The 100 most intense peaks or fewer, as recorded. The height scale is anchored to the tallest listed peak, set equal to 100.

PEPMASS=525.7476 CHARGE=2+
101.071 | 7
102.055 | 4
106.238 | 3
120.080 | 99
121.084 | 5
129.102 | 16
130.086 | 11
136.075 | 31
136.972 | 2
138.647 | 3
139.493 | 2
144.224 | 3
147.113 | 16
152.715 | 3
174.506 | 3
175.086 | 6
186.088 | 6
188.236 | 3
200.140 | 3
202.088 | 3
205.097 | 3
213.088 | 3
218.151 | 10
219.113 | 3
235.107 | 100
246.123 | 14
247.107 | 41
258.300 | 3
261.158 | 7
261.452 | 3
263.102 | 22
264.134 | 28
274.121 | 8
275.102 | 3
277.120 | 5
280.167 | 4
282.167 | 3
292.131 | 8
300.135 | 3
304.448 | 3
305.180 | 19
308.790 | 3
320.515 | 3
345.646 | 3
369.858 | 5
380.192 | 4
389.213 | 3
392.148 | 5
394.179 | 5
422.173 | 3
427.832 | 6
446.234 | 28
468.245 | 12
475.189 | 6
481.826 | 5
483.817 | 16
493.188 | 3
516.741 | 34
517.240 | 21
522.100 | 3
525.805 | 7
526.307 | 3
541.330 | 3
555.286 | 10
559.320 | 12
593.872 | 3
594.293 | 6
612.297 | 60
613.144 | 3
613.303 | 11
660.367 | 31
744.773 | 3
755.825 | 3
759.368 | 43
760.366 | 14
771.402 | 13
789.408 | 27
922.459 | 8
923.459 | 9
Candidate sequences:
- QYFGSYSAK - 99%
Elemental formula: C49H67N11O15
Monoisotopic mass: 1049.4818 Da
Bonds covered: 7 of 8
Protein's organism: Homo sapiens
Neutral mass: 1049.481 Da
Assigned peaks: a1 (101.071), immonium F (120.080), immonium F isotope (121.084), y1-H2O (129.102), y1-NH3 (130.086), immonium Y (136.075), y1 (147.113), y2-H2O (200.140), int FG (205.097), y2 (218.151), a2 (264.134), b2-H2O (274.121), b2-NH3 (275.102), b2 (292.131), y3 (305.180), y7++ (380.192), b3-NH3 (422.173), y4 (468.245), precursor-H2O++ (516.741), precursor-H2O++ isotope (517.240), y5 (555.286), y6-H2O (594.293), y6 (612.297), y6 isotope (613.303), y7 (759.368), y7 isotope (760.366)

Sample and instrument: The sample was obtained from Homo sapiens. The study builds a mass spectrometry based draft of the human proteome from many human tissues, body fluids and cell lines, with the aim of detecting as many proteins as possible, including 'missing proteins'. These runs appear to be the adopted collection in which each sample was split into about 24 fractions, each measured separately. The protein sample was treated with trypsin for digestion. Tandem mass spectra were obtained by HCD.